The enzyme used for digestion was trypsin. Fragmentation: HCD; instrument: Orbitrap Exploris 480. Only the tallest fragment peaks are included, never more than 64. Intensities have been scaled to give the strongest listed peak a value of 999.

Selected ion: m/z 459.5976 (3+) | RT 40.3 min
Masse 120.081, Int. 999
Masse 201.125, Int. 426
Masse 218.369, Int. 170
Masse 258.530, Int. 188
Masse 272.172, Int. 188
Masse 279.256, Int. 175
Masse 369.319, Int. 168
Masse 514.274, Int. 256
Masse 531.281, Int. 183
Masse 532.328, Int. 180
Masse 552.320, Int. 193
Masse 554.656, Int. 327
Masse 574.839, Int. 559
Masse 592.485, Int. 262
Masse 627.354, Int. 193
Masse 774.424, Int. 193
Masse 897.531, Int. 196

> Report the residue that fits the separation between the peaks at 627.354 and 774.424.
For a gap of 147.070, the match is phenylalanine (F), with residue mass 147.068.

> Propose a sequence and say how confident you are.
DLERIFAIFPR (prob. 99%)

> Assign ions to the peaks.
120.081 = immonium F, 201.125 = a2, 272.172 = y2, 514.274 = b4, 532.328 = y4, 574.839 = y9^2+, 627.354 = b5, 774.424 = b6

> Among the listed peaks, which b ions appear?
b4, b5 and b6.

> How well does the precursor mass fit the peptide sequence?
The calculated m/z is 459.5943, so the error is +7.1 ppm.